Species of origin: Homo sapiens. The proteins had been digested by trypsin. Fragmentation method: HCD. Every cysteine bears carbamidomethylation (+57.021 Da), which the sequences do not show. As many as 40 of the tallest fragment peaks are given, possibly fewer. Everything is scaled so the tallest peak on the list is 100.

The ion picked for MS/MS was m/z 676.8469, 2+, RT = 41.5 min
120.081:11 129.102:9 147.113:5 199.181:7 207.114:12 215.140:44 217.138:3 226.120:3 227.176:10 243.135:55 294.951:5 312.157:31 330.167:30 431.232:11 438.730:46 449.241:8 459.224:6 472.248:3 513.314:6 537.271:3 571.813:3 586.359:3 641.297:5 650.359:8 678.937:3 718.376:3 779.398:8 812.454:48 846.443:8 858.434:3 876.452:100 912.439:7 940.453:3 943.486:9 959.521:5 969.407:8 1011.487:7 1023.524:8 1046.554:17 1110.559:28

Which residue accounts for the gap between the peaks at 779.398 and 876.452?
The step is 97.054; proline (P) has residue mass 97.053 and matches it.

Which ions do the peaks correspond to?
147.113: y1 +K
537.271: y5
650.359: y6 +L
779.398: y7 +E
876.452: y8 +P
438.730: y8(2+)
1023.524: y9 +F
1110.559: y10 +S
243.135: b2 +LE
330.167: b3 +S
129.102: y1-18
586.359: y6-64
812.454: y8-64
858.434: y8-18
959.521: y9-64
1046.554: y10-64
312.157: b3-18
459.224: b4-18
215.140: a2
120.081: imm(F)

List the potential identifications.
{"LESFPELM[+15.9949]TAAK": "99%"}

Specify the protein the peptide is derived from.
POZ-, AT hook-, and zinc finger-containing protein 1 (PATZ1, Q9HBE1), residues 130 to 141.